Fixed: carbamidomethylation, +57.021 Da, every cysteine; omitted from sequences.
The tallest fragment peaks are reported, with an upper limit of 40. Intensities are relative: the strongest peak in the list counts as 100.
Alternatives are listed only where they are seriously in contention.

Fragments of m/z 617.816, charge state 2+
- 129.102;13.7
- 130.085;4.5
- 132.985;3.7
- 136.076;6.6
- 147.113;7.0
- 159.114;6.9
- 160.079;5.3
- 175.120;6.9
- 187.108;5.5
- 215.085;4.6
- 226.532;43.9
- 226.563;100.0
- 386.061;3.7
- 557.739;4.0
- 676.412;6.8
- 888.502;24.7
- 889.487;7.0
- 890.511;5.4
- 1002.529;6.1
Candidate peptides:
1. MTNPDFVALAR: 0.90
PTMs: none
Elemental formula: C54H87N15O16S
Monoisotopic mass: 1233.6176 Da
Matched intensity: 18%
Observed mass: 1233.617 Da
Peaks accounted for:
- 129.102;13.7 = ?
- 130.085;4.5 = ?
- 132.985;3.7 = ?
- 136.076;6.6 = ?
- 147.113;7.0 = ?
- 159.114;6.9 = ?
- 160.079;5.3 = ?
- 175.120;6.9 = y1
- 187.108;5.5 = ?
- 215.085;4.6 = b2-H2O
- 226.532;43.9 = ?
- 226.563;100.0 = ?
- 386.061;3.7 = ?
- 557.739;4.0 = ?
- 676.412;6.8 = y6
- 888.502;24.7 = y8
- 889.487;7.0 = ?
- 890.511;5.4 = ?
- 1002.529;6.1 = y9

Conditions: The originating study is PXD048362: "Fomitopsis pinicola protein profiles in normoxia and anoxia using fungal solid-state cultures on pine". This one is from Fomitopsis pinicola. Peptides were produced with trypsin as the protease. MS instrument: Orbitrap Exploris 480.